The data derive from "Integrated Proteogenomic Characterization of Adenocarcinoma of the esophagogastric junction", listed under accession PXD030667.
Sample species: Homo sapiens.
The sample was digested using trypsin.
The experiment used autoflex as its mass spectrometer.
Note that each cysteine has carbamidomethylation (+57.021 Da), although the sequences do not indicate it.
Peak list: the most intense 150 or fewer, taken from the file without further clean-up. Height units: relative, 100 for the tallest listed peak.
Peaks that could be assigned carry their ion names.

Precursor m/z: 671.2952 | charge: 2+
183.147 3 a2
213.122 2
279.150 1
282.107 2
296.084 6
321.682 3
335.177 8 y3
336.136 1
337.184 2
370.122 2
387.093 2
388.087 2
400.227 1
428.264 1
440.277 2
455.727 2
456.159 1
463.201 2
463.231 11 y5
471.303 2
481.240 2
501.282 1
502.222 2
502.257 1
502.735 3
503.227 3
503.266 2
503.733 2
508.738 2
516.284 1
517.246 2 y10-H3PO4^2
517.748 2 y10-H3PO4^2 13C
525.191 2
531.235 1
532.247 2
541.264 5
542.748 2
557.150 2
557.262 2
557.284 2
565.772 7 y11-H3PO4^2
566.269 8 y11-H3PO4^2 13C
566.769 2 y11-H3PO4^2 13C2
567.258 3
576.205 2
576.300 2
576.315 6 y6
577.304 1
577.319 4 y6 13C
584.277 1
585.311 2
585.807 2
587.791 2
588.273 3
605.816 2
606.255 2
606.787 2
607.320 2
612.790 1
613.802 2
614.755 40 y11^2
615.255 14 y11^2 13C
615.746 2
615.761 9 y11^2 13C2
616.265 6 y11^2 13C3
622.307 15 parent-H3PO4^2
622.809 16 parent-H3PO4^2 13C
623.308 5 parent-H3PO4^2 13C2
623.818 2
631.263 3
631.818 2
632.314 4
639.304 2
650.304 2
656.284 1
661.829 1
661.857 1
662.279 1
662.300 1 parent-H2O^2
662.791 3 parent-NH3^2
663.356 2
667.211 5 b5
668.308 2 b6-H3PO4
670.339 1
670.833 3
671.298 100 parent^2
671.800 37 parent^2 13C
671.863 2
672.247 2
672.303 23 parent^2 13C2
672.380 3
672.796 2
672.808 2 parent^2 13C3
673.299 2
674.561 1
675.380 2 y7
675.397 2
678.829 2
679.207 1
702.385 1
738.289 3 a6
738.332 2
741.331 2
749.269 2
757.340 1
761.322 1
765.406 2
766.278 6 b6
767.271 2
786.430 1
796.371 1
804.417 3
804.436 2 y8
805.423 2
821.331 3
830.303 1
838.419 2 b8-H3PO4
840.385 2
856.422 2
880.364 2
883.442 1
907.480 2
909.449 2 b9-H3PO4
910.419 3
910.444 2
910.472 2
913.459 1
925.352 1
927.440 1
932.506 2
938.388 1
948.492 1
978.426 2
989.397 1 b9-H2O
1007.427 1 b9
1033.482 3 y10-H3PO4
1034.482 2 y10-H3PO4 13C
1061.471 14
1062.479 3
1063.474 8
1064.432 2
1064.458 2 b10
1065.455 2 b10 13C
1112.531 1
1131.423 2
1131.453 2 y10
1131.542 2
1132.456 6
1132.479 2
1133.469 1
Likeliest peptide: LPS(ph)CEVLGAGMK
Confidence: high, 99%
Lower-ranked matches: none close
Formula: C53H93N14O20PS2 | Calculated monoisotopic mass: 1340.5870 Da | Precursor mass error: -8.3 ppm | Explained intensity: 60% | Cleavages seen: 8 of 11 | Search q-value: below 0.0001 | Protein: Folliculin-interacting protein 2 (FNIP2, Q9P278) | Taxon: Homo sapiens | Neutral mass: 1340.576 Da | Residues the ladder does not order: S3-C4, G8-A9, M11-K12